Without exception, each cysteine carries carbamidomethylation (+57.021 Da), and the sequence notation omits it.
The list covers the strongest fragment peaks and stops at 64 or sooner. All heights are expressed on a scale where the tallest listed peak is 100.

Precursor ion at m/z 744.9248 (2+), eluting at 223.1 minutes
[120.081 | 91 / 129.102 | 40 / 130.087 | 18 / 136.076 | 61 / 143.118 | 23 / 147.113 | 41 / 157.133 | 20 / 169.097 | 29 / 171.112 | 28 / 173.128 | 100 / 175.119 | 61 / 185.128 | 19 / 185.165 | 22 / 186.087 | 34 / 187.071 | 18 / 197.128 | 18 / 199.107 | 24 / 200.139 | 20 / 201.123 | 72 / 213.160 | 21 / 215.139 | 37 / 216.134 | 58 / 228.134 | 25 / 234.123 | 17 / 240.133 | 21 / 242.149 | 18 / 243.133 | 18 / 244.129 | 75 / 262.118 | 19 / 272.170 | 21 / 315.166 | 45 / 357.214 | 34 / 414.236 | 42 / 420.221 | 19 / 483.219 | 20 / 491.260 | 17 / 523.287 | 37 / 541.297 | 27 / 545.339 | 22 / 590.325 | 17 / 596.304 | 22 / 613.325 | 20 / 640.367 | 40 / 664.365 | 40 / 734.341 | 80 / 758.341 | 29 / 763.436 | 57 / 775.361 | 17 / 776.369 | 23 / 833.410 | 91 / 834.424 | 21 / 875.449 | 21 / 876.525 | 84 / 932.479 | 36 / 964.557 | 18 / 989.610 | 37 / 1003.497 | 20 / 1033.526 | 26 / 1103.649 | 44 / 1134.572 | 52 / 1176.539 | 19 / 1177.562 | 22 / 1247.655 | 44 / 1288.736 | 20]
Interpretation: SLNANLLVQEFIK, 0.99
Modifications: none; Chemical formula: C68H113N17O20; Calculated monoisotopic mass: 1487.8348 Da; Error: +0.2 ppm; Explained intensity: 34%; Backbone bonds with an ion: 8 of 12; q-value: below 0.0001; Precursor neutral mass: 1487.835 Da; Residues the ladder does not order: S1-L2, Q9-I12
Annotated peaks: {"147.113": "y1", "664.365": "y5", "763.436": "y6", "876.525": "y7", "989.610": "y8", "1103.649": "y9", "1288.736": "y11", "201.123": "b2", "315.166": "b3", "613.325": "b6", "129.102": "y1-18", "130.087": "y1-17", "483.219": "b5-17", "596.304": "b6-17", "173.128": "a2", "120.081": "immonium F"}

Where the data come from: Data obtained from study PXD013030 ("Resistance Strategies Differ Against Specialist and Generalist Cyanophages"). Enzyme: trypsin. The instrument was Q Exactive, and the fragmentation method was HCD.